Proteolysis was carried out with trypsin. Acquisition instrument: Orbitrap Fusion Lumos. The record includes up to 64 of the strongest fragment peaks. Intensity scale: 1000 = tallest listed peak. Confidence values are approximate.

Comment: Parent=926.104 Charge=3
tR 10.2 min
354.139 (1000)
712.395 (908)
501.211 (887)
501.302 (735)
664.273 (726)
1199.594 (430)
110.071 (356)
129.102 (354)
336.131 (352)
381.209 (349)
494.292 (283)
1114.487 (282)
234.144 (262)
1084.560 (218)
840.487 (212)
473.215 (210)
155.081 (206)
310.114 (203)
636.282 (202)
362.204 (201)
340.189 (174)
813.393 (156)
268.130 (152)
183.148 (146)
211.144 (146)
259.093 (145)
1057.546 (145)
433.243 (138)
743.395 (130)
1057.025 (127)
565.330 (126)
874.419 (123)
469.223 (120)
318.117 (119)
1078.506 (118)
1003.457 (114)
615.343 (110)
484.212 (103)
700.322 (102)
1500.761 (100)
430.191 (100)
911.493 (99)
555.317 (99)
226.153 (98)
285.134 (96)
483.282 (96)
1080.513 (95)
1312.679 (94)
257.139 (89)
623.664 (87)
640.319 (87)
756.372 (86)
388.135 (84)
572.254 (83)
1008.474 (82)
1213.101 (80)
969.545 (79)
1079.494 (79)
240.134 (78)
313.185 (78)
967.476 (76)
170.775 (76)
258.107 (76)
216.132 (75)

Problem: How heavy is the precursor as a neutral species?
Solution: That works out to 2775.290 Da: (m/z − 1.00728) × 3.

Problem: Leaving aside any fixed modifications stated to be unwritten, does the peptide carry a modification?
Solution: No, none.

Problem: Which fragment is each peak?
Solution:
y2: 234.144
y5: 501.302
y6: 615.343
y7: 712.395
y8: 840.487
y9: 969.545
y10: 1084.560
y11: 1199.594
y12: 1312.679
y14: 1500.761
y19^2: 1008.474
y20^2: 1057.025
b3: 354.139
b4: 501.211
b5: 664.273
b7: 874.419
b8: 1003.457
y1-18: 129.102
y2-18: 216.132
b3-18: 336.131
b9-18: 1114.487
a4: 473.215
a5: 636.282
int. PG: 155.081
int. PL-28: 183.148
int. PL: 211.144
int. KP: 226.153
int. HF-28: 257.139
int. EE: 259.093
int. HF: 285.134
int. PLE: 340.189
H immonium: 110.071

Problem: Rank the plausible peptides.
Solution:
- DTHFYPLEEGSTSLDDEKPNPGLSK	confident

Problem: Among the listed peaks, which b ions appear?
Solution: b3, b4, b5, b7 and b8.

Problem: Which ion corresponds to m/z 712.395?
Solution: m/z: 712.395 | Ion: y7 | Description: the last 7 residues (PNPGLSK), charge 1+